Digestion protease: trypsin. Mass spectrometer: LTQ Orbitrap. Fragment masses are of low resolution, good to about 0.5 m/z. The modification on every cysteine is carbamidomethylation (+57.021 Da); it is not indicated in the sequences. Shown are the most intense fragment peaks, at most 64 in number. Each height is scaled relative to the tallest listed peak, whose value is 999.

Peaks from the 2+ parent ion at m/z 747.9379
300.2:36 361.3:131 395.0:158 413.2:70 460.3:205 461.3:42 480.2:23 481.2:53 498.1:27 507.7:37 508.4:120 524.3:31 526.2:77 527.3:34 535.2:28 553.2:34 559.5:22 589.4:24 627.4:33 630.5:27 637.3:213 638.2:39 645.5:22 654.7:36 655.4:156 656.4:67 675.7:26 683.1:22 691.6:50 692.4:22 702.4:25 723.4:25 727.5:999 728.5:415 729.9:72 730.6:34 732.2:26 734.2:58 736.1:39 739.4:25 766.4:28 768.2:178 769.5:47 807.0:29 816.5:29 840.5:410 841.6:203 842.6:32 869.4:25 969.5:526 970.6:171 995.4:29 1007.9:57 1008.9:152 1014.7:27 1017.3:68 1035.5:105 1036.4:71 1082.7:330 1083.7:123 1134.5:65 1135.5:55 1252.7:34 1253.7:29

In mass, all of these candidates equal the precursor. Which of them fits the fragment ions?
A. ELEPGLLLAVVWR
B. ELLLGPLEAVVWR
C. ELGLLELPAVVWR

Candidate C: ELGLLELPAVVWR. b and y ions that find a matching peak: 10 for A, 11 for B and 17 for C.

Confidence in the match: 99%
Annotated peaks: 361.3: y2; 460.3: y3; 559.5: y4; 630.5: y5; 727.5: y6; 840.5: y7; 969.5: y8; 1082.7: y9; 1252.7: y11; 300.2: b3; 413.2: b4; 526.2: b5; 655.4: b6; 768.2: b7; 1035.5: b10; 395.0: b4-H2O; 508.4: b5-H2O; 637.3: b6-H2O; 461.3: y3 13C; 527.3: b5 13C; 638.2: b6-H2O 13C; 656.4: b6 13C; 728.5: y6 13C; 841.6: y7 13C; 970.6: y8 13C; 1036.4: b10 13C; 1083.7: y9 13C; 1253.7: y11 13C